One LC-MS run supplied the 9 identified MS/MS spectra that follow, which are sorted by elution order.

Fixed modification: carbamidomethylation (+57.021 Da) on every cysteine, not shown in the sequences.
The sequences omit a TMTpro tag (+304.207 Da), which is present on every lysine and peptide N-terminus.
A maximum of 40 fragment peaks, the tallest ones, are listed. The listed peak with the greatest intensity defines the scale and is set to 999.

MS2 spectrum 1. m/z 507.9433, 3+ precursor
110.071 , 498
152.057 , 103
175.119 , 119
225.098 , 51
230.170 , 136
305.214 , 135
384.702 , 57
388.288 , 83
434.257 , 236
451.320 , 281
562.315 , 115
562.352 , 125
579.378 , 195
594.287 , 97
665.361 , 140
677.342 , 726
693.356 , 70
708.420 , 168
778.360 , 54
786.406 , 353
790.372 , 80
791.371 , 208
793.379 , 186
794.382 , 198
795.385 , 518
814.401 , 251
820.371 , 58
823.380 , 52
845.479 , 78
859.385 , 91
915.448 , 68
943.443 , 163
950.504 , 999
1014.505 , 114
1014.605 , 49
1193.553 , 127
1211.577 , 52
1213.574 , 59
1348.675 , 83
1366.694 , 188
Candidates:
1) EQDHEQK: confident
Bond coverage: 6 of 6; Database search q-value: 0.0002; From protein: Polymerase (RNA) I polypeptide D (Polr1d, Q9D1M1); Residues: 60-66
Assigned peaks:
| m/z | ion |
|---|---|
| 110.071 | H immonium |
| 305.214 | cleaved tag |
| 434.257 | b(1) |
| 451.320 | y(1) |
| 562.315 | b(2) |
| 562.352 | y(2)-NH3 |
| 579.378 | y(2) |
| 677.342 | b(3) |
| 708.420 | y(3) |
| 786.406 | a(4) |
| 814.401 | b(4) |
| 845.479 | y(4) |
| 915.448 | a(5) |
| 943.443 | b(5) |

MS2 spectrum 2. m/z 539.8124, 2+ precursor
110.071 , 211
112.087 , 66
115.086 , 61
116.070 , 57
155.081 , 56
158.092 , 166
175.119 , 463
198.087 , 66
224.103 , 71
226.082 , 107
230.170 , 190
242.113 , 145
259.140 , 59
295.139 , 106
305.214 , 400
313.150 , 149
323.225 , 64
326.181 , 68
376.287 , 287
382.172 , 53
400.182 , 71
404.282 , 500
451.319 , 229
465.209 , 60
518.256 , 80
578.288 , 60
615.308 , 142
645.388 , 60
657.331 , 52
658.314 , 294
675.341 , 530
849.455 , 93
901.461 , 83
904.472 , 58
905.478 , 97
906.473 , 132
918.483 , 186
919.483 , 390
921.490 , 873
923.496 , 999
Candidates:
1) VPGSASTR: confident
Bond coverage: 4 of 7; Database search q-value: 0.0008; From protein: Methionine--tRNA ligase, mitochondrial (Mars2, Q499X9); Residues: 73-80
Assigned peaks:
| m/z | ion |
|---|---|
| 112.087 | R-NH3 immonium |
| 158.092 | y(1)-NH3 |
| 175.119 | y(1) |
| 224.103 | int(PGS-H2O) |
| 242.113 | int(PGS) |
| 259.140 | y(2)-NH3 |
| 305.214 | cleaved tag |
| 313.150 | int(PGSA) |
| 376.287 | a(1) |
| 400.182 | int(PGSAS) |
| 404.282 | b(1) |
| 578.288 | y(6) |
| 645.388 | b(4) |
| 657.331 | y(7)-H2O |
| 658.314 | y(7)-NH3 |
| 675.341 | y(7) |

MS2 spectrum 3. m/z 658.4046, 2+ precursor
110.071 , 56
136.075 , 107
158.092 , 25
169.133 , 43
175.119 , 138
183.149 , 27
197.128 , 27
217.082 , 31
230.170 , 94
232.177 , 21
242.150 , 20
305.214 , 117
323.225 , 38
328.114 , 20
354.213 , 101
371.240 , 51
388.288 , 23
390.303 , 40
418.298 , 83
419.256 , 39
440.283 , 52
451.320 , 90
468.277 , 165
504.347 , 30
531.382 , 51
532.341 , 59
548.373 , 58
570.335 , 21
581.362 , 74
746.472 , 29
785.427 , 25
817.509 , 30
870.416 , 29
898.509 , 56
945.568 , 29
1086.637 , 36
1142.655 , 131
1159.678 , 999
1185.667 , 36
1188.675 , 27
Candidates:
1) LLQSAQPVR: confident
Bond coverage: 6 of 8; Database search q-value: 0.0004; From protein: Anaphase-promoting complex subunit 1 (Anapc1, P53995); Residues: 1040-1048
Assigned peaks:
| m/z | ion |
|---|---|
| 158.092 | y(1)-NH3 |
| 175.119 | y(1) |
| 305.214 | cleaved tag |
| 354.213 | y(3)-NH3 |
| 371.240 | y(3) |
| 390.303 | a(1) |
| 418.298 | b(1) |
| 531.382 | b(2) |
| 570.335 | y(5) |
| 746.472 | b(4) |
| 785.427 | y(7) |
| 817.509 | b(5) |
| 898.509 | y(8) |
| 945.568 | b(6) |

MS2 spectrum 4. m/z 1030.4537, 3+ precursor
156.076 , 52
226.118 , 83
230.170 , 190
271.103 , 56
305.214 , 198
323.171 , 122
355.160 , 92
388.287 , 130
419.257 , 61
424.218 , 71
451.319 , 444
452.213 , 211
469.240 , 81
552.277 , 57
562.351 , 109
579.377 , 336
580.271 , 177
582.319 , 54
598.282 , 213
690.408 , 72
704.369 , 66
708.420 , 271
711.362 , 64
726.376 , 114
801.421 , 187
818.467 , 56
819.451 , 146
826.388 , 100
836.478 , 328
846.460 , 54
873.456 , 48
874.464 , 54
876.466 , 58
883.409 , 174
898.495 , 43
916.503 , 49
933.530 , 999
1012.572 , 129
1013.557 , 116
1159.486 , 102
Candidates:
1) NYEDGM[+15.9949]EVETTPTVAGQFEDADVDH: fairly confident
Bond coverage: 8 of 24; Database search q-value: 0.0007; From protein: Methylosome subunit pICln (Clns1a, Q61189); Residues: 212-236
Assigned peaks:
| m/z | ion |
|---|---|
| 156.076 | y(1) |
| 271.103 | y(2) |
| 305.214 | cleaved tag |
| 419.257 | b(1) |
| 582.319 | b(2) |
| 711.362 | b(3) |
| 826.388 | b(4) |
| 883.409 | b(5) |
| 1159.486 | b(7) |

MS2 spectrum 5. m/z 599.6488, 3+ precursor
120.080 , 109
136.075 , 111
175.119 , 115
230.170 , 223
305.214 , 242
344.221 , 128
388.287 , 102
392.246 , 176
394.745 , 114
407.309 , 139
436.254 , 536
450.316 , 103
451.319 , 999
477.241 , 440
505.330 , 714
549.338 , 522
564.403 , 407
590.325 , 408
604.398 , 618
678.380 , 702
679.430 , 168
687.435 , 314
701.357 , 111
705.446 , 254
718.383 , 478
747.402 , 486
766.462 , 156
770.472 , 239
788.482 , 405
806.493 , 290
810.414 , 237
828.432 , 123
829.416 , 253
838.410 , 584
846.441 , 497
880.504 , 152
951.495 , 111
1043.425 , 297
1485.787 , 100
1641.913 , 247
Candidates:
1) MIECIQQLSQSR: confident
Bond coverage: 9 of 11; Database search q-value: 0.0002; From protein: Deoxynucleoside triphosphate triphosphohydrolase SAMHD1 (Samhd1, Q60710); Residues: 132-143
Assigned peaks:
| m/z | ion |
|---|---|
| 175.119 | y(1) |
| 305.214 | cleaved tag |
| 436.254 | b(1) |
| 477.241 | y(4) |
| 549.338 | b(2) |
| 590.325 | y(5) |
| 678.380 | b(3) |
| 701.357 | y(6)-NH3 |
| 718.383 | y(6) |
| 810.414 | a(4) |
| 828.432 | y(7)-H2O |
| 829.416 | y(7)-NH3 |
| 838.410 | b(4) |
| 846.441 | y(7) |
| 951.495 | b(5) |

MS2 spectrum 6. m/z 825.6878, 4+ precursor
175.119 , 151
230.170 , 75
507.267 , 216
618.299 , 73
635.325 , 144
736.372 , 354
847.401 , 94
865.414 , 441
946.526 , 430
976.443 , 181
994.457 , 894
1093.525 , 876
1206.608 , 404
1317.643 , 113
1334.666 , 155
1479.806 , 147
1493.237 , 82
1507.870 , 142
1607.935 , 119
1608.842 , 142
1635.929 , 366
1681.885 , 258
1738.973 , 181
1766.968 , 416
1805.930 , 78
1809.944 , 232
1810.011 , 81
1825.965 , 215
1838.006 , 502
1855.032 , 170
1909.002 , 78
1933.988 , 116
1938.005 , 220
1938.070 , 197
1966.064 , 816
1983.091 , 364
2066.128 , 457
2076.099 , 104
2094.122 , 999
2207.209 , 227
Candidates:
1) RLQEDKEQMAQQLVEETQGFQR: confident
Bond coverage: 14 of 21; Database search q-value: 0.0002; From protein: Plectin (Plec, Q9QXS1); Residues: 2490-2511
Assigned peaks:
| m/z | ion |
|---|---|
| 175.119 | y(1) |
| 507.267 | y(4) |
| 618.299 | y(5)-NH3 |
| 635.325 | y(5) |
| 736.372 | y(6) |
| 847.401 | y(7)-H2O |
| 865.414 | y(7) |
| 946.526 | b(5) |
| 976.443 | y(8)-H2O |
| 994.457 | y(8) |
| 1093.525 | y(9) |
| 1206.608 | y(10) |
| 1317.643 | y(11)-NH3 |
| 1334.666 | y(11) |
| 1507.870 | b(7) |
| 1607.935 | a(8) |
| 1635.929 | b(8) |
| 1738.973 | a(9) |
| 1766.968 | b(9) |
| 1810.011 | a(10) |
| 1838.006 | b(10) |
| 1938.070 | a(11) |
| 1966.064 | b(11) |
| 2066.128 | a(12) |
| 2076.099 | b(12)-H2O |
| 2094.122 | b(12) |
| 2207.209 | b(13) |

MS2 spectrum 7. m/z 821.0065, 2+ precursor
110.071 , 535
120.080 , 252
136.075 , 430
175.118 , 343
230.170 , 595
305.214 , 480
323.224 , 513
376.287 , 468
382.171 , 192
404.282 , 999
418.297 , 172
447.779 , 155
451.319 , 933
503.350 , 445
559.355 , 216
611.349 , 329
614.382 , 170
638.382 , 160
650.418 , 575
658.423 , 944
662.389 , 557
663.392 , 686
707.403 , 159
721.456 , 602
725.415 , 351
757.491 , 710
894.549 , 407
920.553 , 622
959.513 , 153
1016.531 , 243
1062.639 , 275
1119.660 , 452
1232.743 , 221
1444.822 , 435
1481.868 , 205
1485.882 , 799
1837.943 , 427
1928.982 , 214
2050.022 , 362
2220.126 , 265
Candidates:
1) VVFAPVICK: confident
Bond coverage: 6 of 8; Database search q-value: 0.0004; From protein: Latent-transforming growth factor beta-binding protein 3 (Ltbp3, Q61810); Residues: 61-69
Assigned peaks:
| m/z | ion |
|---|---|
| 120.080 | F immonium |
| 305.214 | cleaved tag |
| 376.287 | a(1) |
| 404.282 | b(1) |
| 451.319 | y(1) |
| 503.350 | b(2) |
| 611.349 | y(2) |
| 650.418 | b(3) |
| 707.403 | y(3)-NH3 |
| 721.456 | b(4) |
| 920.553 | y(5) |

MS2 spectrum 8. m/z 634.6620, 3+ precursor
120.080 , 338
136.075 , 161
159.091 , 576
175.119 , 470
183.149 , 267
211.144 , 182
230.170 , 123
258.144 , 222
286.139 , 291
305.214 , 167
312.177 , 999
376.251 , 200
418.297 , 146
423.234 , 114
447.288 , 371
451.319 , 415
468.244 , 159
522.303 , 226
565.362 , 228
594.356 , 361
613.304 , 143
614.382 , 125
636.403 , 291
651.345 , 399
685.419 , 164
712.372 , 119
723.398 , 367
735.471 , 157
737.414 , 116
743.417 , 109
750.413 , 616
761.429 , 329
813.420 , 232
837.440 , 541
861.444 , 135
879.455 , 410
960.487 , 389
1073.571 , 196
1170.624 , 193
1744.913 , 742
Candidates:
1) AAFENWEVEVTFR: confident
Bond coverage: 11 of 12; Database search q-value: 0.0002; From protein: Protein ERGIC-53 (Lman1, Q9D0F3); Residues: 107-119
Assigned peaks:
| m/z | ion |
|---|---|
| 120.080 | F immonium |
| 159.091 | W immonium |
| 175.119 | y(1) |
| 305.214 | cleaved tag |
| 376.251 | b(1) |
| 423.234 | y(3) |
| 447.288 | b(2) |
| 522.303 | y(4) |
| 594.356 | b(3) |
| 651.345 | y(5) |
| 723.398 | b(4) |
| 750.413 | y(6) |
| 837.440 | b(5) |
| 861.444 | y(7)-H2O |
| 879.455 | y(7) |

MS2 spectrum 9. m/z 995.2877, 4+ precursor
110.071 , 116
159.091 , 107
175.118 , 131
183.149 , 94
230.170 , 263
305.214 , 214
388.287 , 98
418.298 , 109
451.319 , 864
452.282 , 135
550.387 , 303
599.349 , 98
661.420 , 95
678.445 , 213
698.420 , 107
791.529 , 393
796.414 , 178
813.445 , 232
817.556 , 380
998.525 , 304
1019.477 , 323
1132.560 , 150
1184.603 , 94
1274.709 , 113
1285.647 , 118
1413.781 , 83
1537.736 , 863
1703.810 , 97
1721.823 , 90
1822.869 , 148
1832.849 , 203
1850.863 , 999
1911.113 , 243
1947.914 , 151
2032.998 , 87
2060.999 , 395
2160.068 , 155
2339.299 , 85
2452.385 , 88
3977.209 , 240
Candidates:
1) FFVDGQWTHDPSEPIVTSQLGTVNNIIQVK: confident
Bond coverage: 17 of 29; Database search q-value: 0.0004; From protein: 5'-AMP-activated protein kinase subunit beta-1 (Prkab1, Q9R078); Residues: 127-156
Assigned peaks:
| m/z | ion |
|---|---|
| 110.071 | H immonium |
| 159.091 | W immonium |
| 305.214 | cleaved tag |
| 451.319 | y(1) |
| 452.282 | b(1) |
| 550.387 | y(2) |
| 599.349 | b(2) |
| 661.420 | y(3)-NH3 |
| 678.445 | y(3) |
| 698.420 | b(3) |
| 791.529 | y(4) |
| 813.445 | b(4) |
| 998.525 | b(6) |
| 1184.603 | b(7) |
| 1285.647 | b(8) |
| 1537.736 | b(10) |
| 1703.810 | b(12)-H2O |
| 1721.823 | b(12) |
| 1822.869 | a(13) |
| 1832.849 | b(13)-H2O |
| 1850.863 | b(13) |
| 1947.914 | b(14) |
| 2032.998 | a(15) |
| 2060.999 | b(15) |
| 2160.068 | b(16) |

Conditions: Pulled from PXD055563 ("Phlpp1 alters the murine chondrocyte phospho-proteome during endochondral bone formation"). This sample is of Mus musculus origin. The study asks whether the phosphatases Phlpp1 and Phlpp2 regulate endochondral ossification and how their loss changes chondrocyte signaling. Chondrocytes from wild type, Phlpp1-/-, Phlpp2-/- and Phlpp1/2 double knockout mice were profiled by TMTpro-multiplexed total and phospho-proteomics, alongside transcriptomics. The sample: material: chondrocytes; extract: total protein (unenriched); fraction: 01. Protease: trypsin. The data come from Orbitrap Fusion Lumos.